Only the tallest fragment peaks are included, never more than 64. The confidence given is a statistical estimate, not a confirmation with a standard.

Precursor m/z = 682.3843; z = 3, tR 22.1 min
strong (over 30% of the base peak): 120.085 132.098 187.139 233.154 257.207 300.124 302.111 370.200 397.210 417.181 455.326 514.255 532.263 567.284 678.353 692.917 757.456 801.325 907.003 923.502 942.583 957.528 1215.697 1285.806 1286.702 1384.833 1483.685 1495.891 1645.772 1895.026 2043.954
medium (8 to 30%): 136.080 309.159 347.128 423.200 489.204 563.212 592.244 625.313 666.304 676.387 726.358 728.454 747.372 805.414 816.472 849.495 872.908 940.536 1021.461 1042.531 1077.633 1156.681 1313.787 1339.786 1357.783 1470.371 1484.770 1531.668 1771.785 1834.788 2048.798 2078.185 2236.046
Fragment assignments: {"y2 +TI": 233.154, "y5 +PSD": 532.263, "b7": 728.454, "b9 +TI": 942.583, "b13": 1384.833, "b13(2+)": 692.917, "b14(2+) +E": 757.456, "b16(2+) +PS": 849.495, "b17(2+) +D": 907.003, "b18(2+) +T": 957.528, "y5-18": 514.255, "y14-18": 1484.770, "b14-18": 1495.891, "precursor-18(3+)": 676.387}
Potential peptides:
1. VKTLTGKTITLEVEPSDTI | 90%
Mods: none | Molecular formula: C90H157N21O32 | Error: +0.4 ppm | Share of listed intensity explained: 28% | Backbone bonds with an ion: 7 of 18 | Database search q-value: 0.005 | Measured neutral mass: 2044.131 Da

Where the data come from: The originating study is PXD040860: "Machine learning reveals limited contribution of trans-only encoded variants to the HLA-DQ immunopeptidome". Sample from Homo sapiens. The sample: run type: fraction series; strain: IHW09093; material: HLA-homozygous B lymphoblastoid cells; medium: RPMI with 15% fetal bovine serum and sodium pyruvate; extract: HLA-DQ-bound peptides (SPVL3 antibody affinity eluate); fraction: RP-HPLC fraction 23. Sample preparation did not include digestion with a protease. Instrument: TripleTOF 5600.